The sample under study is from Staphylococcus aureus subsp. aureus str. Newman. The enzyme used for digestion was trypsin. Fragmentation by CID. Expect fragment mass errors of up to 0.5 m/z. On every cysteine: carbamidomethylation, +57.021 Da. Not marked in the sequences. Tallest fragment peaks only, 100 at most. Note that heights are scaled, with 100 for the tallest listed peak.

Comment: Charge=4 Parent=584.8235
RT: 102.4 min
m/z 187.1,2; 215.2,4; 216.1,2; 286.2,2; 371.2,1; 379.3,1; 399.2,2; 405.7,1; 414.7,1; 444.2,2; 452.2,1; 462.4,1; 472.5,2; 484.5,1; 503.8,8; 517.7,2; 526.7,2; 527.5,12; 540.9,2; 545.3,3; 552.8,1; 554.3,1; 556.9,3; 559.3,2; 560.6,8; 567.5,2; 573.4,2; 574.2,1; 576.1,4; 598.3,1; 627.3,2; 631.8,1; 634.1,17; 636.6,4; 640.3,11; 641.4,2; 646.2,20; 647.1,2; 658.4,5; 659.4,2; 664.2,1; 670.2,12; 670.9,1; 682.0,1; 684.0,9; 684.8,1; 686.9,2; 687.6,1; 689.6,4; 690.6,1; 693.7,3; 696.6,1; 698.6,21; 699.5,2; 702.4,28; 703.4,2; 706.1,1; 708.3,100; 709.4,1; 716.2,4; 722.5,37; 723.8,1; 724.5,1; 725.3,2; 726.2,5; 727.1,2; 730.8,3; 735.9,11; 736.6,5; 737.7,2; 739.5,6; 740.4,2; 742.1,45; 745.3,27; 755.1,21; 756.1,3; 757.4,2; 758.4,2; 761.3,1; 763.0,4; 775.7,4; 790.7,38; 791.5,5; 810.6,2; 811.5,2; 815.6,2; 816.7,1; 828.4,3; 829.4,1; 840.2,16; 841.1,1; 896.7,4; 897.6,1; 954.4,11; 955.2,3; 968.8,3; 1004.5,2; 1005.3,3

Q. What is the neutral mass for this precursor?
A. The neutral mass is 2335.265 Da, from (m/z − 1.00728) × 4.

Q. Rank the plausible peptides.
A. LTNTDIVALEGEHKELEALIK
Estimated probability: 99%

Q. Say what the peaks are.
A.
444.2 → y4
540.9 → y9++
634.1 → y11++
698.6 → y12++
755.1 → y13++
790.7 → y14++
840.2 → y15++
896.7 → y16++
954.4 → y17++
1004.5 → y18++
670.2 → y18+++
708.3 → y19+++
742.1 → y20+++
215.2 → b2
545.3 → b5
658.4 → b6
828.4 → b8
735.9 → y20-H2O+++
640.3 → b6-H2O
739.5 → b7-H2O
702.4 → y19-H2O+++ or y19-NH3+++
659.4 → b6 13C
740.4 → b7-H2O 13C
829.4 → b8 13C

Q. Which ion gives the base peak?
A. Identity of m/z 708.3: y19+++ - the last 19 residues (NTDIVALEGEHKELEALIK), charge 3+.

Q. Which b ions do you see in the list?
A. b2, b5, b6 and b8.

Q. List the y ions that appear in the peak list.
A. y4, y9, y11, y12, y13, y14, y15, y16, y17, y18, y19 and y20.

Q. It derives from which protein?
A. DNA topoisomerase 4 subunit A (parC, P0C1U9), residues 428 to 448 (shared; other genes: 3).